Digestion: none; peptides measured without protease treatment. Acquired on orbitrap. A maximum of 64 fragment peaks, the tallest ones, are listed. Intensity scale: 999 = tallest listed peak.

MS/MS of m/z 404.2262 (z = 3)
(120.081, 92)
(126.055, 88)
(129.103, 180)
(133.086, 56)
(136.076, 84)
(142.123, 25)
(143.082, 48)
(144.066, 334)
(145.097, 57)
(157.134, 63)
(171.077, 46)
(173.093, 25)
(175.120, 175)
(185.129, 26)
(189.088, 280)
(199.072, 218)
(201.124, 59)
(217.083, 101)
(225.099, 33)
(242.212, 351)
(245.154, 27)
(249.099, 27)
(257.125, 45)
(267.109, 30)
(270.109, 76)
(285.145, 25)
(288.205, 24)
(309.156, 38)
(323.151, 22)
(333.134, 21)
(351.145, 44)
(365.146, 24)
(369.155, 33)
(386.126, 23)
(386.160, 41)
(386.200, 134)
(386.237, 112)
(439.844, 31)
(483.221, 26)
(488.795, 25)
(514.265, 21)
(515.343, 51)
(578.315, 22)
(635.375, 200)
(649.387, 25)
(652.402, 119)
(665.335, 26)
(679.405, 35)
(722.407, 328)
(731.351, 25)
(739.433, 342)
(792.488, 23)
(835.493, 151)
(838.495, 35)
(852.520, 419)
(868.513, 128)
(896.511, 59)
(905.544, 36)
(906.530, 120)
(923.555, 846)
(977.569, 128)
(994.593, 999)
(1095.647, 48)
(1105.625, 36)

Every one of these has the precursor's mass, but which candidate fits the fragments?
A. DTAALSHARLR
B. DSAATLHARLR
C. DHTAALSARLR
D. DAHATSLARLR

A, that is, DTAALSHARLR. Counting the matched b and y ions gives 10 for A, 5 for B, 4 for C and 4 for D.

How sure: near certain, 99%
Annotation:
143.082: AA internal
145.097: TA-CO internal
157.134: AL-CO internal
173.093: TA internal
175.120: y1
185.129: AL internal
189.088: a2
199.072: b2-H2O
201.124: LS internal
217.083: b2
225.099: SH internal
270.109: b3-H2O
288.205: y2
488.795: y9-H2O^2+
515.343: y4
635.375: y5-NH3
652.402: y5
722.407: y6-NH3
739.433: y6
835.493: y7-NH3
852.520: y7
905.544: y8-H2O
906.530: y8-NH3
923.555: y8
977.569: y9-NH3
994.593: y9
1095.647: y10